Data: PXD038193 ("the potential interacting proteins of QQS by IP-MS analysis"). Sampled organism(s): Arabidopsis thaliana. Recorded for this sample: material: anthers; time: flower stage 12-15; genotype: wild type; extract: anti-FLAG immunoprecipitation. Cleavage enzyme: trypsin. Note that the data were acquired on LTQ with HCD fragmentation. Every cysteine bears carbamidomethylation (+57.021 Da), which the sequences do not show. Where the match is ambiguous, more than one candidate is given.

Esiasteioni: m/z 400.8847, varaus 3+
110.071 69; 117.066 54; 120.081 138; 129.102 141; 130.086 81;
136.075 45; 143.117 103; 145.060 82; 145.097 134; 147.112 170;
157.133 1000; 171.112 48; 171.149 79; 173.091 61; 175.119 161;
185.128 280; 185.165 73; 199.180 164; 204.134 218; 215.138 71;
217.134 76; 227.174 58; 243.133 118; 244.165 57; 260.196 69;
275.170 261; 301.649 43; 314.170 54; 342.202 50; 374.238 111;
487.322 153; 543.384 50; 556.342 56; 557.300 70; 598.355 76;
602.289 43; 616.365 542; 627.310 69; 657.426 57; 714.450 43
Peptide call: IIITEMHSTR
Probability: 55%
Neutral mass: 1199.632 Da
Matched peaks: 199.180 is a2, 175.119 is y1, 110.071 is H immonium, 227.174 is b2